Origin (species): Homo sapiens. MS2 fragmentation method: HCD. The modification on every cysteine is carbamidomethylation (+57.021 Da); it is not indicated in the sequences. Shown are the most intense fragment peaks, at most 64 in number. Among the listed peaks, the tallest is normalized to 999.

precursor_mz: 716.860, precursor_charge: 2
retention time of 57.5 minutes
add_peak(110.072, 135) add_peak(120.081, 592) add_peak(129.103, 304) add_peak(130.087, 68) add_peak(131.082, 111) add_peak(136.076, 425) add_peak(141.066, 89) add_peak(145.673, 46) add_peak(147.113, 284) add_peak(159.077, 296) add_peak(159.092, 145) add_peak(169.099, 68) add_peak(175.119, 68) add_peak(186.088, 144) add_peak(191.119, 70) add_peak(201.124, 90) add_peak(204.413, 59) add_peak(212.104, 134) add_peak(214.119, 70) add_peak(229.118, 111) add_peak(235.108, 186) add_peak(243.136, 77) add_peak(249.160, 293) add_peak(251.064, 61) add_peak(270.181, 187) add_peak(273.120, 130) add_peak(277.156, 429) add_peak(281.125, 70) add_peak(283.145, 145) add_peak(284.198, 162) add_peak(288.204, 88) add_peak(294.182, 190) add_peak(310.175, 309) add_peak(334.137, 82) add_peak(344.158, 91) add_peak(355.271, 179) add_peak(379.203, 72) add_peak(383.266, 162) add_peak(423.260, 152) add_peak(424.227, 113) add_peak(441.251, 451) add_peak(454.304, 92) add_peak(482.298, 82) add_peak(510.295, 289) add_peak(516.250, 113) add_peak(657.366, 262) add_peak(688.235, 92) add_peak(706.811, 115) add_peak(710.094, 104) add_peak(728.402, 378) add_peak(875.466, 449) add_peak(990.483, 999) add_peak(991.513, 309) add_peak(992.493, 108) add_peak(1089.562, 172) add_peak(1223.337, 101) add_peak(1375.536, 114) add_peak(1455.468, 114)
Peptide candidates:
1. ASANVDFAFSLYK (confident, 99%)
PTMs: none; Molecular formula: C67H97N15O20; Explained intensity: 62%; Cleavages seen: 10 of 12; Precursor neutral mass: 1431.705 Da; Order not fixed by the main ion series: A1-S2, A3-N4
Annotated peaks: 120.081 imm. F, 129.103 y1-H2O, 130.087 y1-NH3, 131.082 a2, 136.076 imm. Y, 141.066 b2-H2O, 147.113 y1, 159.077 b2, 186.088 int. AN, 201.124 int. SL, 212.104 b3-H2O, 214.119 int. NV, 235.108 int. FS, 249.160 int. LY-CO, 273.120 int. SAN, 277.156 int. LY, 310.175 y2, 344.158 b4, 423.260 y3, 510.295 y4, 657.366 y5, 728.402 y6, 875.466 y7, 990.483 y8, 1089.562 y9